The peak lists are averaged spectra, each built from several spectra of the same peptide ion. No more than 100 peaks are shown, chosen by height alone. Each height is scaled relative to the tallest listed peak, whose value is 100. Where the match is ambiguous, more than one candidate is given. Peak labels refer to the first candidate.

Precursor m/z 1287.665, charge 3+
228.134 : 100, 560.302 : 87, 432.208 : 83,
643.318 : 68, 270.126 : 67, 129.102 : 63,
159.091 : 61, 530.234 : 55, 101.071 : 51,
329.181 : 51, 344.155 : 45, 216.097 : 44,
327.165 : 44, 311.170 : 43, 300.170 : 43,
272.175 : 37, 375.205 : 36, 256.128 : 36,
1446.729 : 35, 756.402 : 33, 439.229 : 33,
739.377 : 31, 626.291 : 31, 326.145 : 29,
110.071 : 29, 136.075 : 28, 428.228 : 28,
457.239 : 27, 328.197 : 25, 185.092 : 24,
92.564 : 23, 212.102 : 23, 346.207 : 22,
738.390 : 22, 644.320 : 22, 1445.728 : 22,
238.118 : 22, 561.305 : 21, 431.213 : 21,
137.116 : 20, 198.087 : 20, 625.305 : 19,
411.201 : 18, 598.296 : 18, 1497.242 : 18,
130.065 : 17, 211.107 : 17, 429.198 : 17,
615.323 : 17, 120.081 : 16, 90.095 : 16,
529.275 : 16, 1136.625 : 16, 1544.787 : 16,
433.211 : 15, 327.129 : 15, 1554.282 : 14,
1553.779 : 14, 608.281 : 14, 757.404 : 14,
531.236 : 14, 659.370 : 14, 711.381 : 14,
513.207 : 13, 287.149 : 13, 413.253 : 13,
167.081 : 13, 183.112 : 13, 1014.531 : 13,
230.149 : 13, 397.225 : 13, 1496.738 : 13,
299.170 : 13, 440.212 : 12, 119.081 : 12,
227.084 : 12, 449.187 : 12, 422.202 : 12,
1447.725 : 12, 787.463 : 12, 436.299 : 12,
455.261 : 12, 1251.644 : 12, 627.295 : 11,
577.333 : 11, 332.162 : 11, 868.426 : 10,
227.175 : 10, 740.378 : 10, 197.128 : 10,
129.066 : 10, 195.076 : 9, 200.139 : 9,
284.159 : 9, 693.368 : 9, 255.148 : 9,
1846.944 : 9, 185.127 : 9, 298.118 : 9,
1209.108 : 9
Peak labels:
mz,ion
228.134,b2
560.302,y6
432.208,y5
643.318,b5
159.091,immonium W
530.234,int(NTQW)
101.071,immonium Q
329.181,b3
344.155,int(NTQ)
327.165,int(PSAA)
311.170,b3-18
256.128,int(PSA)
1446.729,b13 isotope
756.402,b6
439.229,b4-18
739.377,b6-17
626.291,b5-17
326.145,int(NTQ-18)
110.071,immonium H
428.228,int(QWL)
457.239,b4
738.390,b6-18
644.320,b5 isotope
1445.728,b13
238.118,int(PSA-18)
561.305,y6 isotope
625.305,b5-18
1497.242,y29^2+ isotope
211.107,b2-17
615.323,a5
120.081,immonium F
529.275,int(TQWL)
1136.625,y11
433.211,y5 isotope
757.404,b6 isotope
531.236,int(NTQW) isotope
659.370,y7
413.253,int(WLL)
1496.738,y29^2+
440.212,b4-17
1447.725,b13 2nd isotope
787.463,y8
1251.644,y12
627.295,b5-17 isotope
740.378,b6-17 isotope
200.139,a2
Leading candidate: INTQWLLTSGTTEANAWKSTLVGHDTFTKVKPSAAS, highly likely, 90%
Modified residues: none
Formula: C172H270N46O55
Theoretical neutral mass: 3859.9745 Da
Share of listed intensity explained: 59%
Order taken from the database: I1-N2, T8-E13, A14-H24, T26-T28, P32-S36

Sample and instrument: The sample originates from Escherichia coli. The spectra were recorded with HCD fragmentation.